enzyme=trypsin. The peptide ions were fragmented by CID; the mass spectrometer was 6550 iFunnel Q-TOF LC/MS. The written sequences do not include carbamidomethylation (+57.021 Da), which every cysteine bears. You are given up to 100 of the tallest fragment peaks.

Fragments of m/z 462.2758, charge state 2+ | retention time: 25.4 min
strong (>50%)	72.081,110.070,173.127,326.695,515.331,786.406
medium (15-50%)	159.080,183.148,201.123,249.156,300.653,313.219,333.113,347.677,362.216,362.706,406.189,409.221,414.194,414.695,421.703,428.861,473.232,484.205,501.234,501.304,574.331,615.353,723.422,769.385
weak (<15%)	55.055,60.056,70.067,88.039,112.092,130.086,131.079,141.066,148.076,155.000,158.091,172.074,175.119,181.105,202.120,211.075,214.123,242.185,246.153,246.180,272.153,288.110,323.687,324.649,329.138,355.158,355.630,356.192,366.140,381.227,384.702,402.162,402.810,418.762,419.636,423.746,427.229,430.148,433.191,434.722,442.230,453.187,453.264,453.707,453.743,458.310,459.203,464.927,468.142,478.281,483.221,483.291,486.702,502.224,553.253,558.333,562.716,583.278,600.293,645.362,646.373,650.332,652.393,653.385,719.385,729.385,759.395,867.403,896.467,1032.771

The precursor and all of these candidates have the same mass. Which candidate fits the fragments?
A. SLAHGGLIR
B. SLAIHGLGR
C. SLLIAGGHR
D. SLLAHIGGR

Option A.

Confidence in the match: 99%
Assigned peaks:
imm H 110.070
y1-NH3 158.091
a2 173.127
y1 175.119
b2 201.123
y6++ 326.695
y7++ 362.216
a4 381.227
b4 409.221
y8++ 418.762
parent-H2O++ 453.264
y4 458.310
y5 515.331
y6 652.393
y7 723.422